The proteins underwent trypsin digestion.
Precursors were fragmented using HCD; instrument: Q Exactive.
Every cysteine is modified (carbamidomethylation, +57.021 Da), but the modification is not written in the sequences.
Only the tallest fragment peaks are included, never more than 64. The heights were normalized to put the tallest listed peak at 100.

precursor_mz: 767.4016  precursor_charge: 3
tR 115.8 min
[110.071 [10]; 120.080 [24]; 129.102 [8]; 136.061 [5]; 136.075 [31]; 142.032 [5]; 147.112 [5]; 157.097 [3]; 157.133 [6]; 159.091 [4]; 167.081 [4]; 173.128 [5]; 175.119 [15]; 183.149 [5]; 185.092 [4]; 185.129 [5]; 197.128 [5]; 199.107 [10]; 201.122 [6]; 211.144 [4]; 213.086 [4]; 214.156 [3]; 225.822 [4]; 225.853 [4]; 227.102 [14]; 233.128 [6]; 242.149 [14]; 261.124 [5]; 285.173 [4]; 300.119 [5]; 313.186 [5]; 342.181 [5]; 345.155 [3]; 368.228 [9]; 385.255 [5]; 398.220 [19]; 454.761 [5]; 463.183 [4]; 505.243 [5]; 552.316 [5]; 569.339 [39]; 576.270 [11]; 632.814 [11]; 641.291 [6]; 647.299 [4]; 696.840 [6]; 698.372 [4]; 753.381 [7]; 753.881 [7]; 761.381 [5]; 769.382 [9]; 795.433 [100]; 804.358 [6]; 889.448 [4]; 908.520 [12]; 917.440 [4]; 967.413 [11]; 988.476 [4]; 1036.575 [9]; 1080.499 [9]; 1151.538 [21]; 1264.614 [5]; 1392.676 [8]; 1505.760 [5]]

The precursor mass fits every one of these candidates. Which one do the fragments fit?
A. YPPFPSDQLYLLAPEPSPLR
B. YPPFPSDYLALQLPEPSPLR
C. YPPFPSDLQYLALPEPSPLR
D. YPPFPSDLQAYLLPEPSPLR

Selected: B, YPPFPSDYLALQLPEPSPLR. Matched b and y ion counts: 11 for A, 18 for B, 15 for C and 15 for D.

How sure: 98%
Explained peaks: immonium F (120.08); immonium Y (136.08); internal PS-CO (157.10); internal LA-CO (157.13); internal PS-H2O (167.08); y1 (175.12); internal LP-CO (183.15); internal PS (185.09); internal LA (185.13); internal PE-CO (199.11); internal LP (211.14); internal LQ-CO (214.16); internal PE (227.10); a2 (233.13); internal LQ (242.15); b2 (261.12); y5++ (285.17); internal PSD (300.12); internal ALQ (313.19); internal PPF (342.18); y3-NH3 (368.23); y3 (385.26); y7++ (398.22); y8++ (454.76); internal PSDY (463.18); b4 (505.24); y5-NH3 (552.32); y5 (569.34); internal PPFPSD (641.29); internal PSDYLA (647.30); y7 (795.43); b7 (804.36); y8 (908.52); b8 (967.41); y9 (1036.58); b9 (1080.50); b10 (1151.54); b11 (1264.61); b12 (1392.68); b13 (1505.76)